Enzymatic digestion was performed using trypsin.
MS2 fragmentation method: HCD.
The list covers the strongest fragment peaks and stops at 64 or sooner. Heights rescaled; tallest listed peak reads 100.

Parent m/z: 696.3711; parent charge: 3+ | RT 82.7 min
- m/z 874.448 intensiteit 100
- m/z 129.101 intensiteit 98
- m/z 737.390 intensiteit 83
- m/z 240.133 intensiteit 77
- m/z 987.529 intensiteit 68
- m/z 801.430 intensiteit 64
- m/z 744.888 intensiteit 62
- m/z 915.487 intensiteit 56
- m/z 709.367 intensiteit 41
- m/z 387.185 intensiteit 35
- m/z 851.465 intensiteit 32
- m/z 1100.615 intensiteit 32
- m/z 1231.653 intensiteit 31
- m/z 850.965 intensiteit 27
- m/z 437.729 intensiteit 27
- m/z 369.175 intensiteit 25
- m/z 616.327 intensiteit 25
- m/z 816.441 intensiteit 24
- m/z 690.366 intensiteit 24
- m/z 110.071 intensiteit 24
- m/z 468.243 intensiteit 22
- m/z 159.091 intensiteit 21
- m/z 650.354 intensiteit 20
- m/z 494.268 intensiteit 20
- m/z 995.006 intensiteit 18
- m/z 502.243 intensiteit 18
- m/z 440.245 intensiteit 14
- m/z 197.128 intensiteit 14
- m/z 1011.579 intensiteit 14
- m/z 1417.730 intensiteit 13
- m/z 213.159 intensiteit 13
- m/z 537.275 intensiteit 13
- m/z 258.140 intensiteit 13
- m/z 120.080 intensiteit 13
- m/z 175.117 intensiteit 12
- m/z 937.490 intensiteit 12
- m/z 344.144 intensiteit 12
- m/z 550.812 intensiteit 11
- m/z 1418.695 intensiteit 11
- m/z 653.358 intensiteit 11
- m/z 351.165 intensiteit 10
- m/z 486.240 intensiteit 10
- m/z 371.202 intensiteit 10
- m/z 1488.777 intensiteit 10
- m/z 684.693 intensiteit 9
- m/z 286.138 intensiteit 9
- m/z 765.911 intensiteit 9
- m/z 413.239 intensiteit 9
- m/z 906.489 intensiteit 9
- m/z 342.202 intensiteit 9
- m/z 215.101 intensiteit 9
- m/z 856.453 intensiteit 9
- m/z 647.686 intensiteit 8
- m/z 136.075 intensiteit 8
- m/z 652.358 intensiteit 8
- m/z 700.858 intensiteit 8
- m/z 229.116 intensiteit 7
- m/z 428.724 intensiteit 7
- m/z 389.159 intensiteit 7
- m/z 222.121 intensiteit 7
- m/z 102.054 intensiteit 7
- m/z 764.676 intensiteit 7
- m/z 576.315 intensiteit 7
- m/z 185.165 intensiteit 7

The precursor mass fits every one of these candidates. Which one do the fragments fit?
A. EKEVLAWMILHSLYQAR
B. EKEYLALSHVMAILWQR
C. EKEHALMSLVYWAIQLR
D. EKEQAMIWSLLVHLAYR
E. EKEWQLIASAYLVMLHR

A, EKEVLAWMILHSLYQAR.

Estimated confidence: good, 90%
Fragment assignments:
m/z 175.12: y1
m/z 537.28: y4
m/z 650.35: y5
m/z 737.39: y6
m/z 874.45: y7
m/z 437.73: y7²⁺
m/z 987.53: y8
m/z 494.27: y8²⁺
m/z 1100.62: y9
m/z 550.81: y9²⁺
m/z 1231.65: y10
m/z 616.33: y10²⁺
m/z 1417.73: y11
m/z 709.37: y11²⁺
m/z 1488.78: y12
m/z 744.89: y12²⁺
m/z 801.43: y13²⁺
m/z 850.97: y14²⁺
m/z 915.49: y15²⁺
m/z 653.36: y16³⁺
m/z 258.14: b2
m/z 387.19: b3
m/z 856.45: b7
m/z 428.72: b7²⁺
m/z 700.86: y11-NH3²⁺
m/z 906.49: y15-H2O²⁺
m/z 240.13: b2-H2O
m/z 369.18: b3-H2O
m/z 468.24: b4-H2O
m/z 652.36: b6-H2O
m/z 102.05: a1
m/z 690.37: parent-H2O³⁺
m/z 185.17: internal VL-CO
m/z 213.16: internal VL
m/z 229.12: internal EV
m/z 342.20: internal EVL
m/z 371.20: internal LAW
m/z 413.24: internal EVLA
m/z 502.24: internal LAWM
m/z 110.07: imm. H
m/z 136.08: imm. Y
m/z 159.09: imm. W
m/z 851.47: y14²⁺ 13C